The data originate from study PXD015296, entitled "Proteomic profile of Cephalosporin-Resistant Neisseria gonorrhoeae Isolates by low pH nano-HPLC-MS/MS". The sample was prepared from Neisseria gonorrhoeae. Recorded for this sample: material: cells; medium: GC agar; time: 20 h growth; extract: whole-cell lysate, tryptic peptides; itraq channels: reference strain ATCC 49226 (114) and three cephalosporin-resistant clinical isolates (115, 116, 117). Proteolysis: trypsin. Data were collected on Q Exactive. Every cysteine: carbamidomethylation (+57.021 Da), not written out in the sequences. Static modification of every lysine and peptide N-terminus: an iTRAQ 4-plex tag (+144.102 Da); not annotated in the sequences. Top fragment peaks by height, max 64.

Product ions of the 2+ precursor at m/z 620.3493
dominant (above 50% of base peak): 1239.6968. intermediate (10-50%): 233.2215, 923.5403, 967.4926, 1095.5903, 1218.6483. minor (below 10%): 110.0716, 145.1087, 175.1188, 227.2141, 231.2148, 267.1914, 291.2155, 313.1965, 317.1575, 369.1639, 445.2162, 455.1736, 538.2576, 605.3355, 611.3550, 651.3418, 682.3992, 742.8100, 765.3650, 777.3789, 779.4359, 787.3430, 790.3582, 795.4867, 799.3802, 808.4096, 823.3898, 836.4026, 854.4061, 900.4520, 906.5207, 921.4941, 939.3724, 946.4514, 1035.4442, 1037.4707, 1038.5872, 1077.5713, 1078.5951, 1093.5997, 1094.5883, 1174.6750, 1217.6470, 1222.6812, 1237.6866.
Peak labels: no assignments
Proposed sequence: unknown